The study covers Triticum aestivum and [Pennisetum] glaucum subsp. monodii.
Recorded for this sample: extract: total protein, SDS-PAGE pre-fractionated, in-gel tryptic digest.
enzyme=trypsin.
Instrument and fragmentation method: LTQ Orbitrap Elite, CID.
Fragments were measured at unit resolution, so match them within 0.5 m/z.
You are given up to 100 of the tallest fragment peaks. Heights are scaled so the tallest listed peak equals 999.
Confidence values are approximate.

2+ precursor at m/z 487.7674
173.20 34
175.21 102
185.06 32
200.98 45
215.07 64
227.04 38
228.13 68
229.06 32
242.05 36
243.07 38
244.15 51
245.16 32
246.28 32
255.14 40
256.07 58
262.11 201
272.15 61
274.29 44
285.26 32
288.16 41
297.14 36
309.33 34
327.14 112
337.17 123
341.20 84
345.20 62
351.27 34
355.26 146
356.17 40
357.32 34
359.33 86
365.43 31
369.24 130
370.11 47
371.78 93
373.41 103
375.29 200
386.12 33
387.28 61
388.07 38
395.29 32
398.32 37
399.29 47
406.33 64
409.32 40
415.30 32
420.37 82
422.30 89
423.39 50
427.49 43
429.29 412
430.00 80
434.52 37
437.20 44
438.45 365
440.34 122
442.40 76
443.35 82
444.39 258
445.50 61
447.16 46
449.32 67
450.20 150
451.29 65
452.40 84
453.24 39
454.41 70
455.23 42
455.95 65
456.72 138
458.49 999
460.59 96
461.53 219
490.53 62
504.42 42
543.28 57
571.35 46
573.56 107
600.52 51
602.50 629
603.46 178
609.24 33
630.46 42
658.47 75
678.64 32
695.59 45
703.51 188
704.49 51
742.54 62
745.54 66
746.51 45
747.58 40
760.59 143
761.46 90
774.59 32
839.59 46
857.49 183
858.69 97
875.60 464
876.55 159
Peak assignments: 175.21: y1, 262.11: y2, 375.29: y3, 602.50: y5, 703.51: y6, 760.59: y7, 875.60: y8, 438.45: y8 2+, 272.15: b3, 373.41: b4, 742.54: y7-H2O, 429.29: y8-H2O 2+, 255.14: b3-NH3, 355.26: b4-H2O, 603.46: y5 13C, 704.49: y6 13C, 761.46: y7 13C, 876.55: y8 13C
Proposed peptide: VN[Deamidated]GTINLSR (secure)
PTMs: deamidation on N2
Monoisotopic mass: 973.5193 Da
Mass error: +1.0 ppm
Backbone bonds with an ion: 7 of 8
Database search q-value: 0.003
Precursor neutral mass: 973.520 Da
Residues the ladder does not order: I5-N6